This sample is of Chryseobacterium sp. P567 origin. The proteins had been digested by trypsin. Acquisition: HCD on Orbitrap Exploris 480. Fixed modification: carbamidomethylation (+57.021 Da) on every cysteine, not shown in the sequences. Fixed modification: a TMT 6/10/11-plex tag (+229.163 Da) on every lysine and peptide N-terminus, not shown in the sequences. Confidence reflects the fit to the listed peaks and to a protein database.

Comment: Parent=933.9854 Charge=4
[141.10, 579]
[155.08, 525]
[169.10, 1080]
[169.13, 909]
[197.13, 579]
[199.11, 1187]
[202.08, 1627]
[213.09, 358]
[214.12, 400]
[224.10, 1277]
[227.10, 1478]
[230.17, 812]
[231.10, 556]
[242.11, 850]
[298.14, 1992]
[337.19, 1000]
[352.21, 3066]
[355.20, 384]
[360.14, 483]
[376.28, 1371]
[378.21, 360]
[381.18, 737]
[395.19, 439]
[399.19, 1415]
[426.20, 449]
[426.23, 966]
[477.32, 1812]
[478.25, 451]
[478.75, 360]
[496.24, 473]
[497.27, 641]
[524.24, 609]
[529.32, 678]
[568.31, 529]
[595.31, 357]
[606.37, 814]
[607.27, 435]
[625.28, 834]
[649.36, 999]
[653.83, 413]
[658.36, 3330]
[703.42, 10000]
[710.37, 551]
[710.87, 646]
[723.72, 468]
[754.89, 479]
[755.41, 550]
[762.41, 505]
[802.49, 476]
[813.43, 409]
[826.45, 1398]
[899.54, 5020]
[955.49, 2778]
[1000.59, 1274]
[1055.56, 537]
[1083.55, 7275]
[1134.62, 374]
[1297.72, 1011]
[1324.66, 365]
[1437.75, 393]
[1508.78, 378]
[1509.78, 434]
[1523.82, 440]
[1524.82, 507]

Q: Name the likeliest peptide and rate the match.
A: GIEEPAEQPGSLAAATEEVTPEPAETPVPETK - 99%

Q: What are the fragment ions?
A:
  141.10 internal-PA-28
  155.08 internal-PG
  169.10 internal-PA
  169.13 internal-PV-28
  197.13 internal-PV
  199.11 internal-TP
  213.09 internal-TE-18
  214.12 internal-AAA
  224.10 internal-PGS-18
  227.10 internal-EP
  230.17 whole tag
  231.10 internal-TE
  242.11 internal-PGS
  298.14 internal-EPA
  352.21 y4^2+
  355.20 internal-PGSL
  360.14 internal-TEE
  376.28 y1
  395.19 internal-PEPA
  399.19 internal-PAET
  426.20 internal-PAEQ
  426.23 internal-PGSLA
  477.32 y2
  496.24 internal-PAETP
  497.27 internal-PGSLAA
  524.24 internal-PEPAE
  529.32 b3
  595.31 internal-PAETPV
  606.37 y3
  625.28 internal-PEPAET
  649.36 y10^2+
  658.36 b4
  703.42 y4
  762.41 y12^2+
  802.49 y5
  826.45 b6
  899.54 y6
  955.49 b7
  1000.59 y7
  1055.56 a8
  1083.55 b8
  1297.72 y10
  1324.66 b11
  1437.75 b12
  1508.78 b13
  1509.78 b13 isotope
  1523.82 y12
  1524.82 y12 isotope

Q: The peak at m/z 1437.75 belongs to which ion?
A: That peak, m/z 1437.75, is b12: the first 12 residues (GIEEPAEQPGSL), charge 1+.

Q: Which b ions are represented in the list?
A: b3, b4, b6, b7, b8, b11, b12 and b13.

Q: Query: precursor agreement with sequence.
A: The error is +2.4 ppm, given a calculated m/z of 933.9831.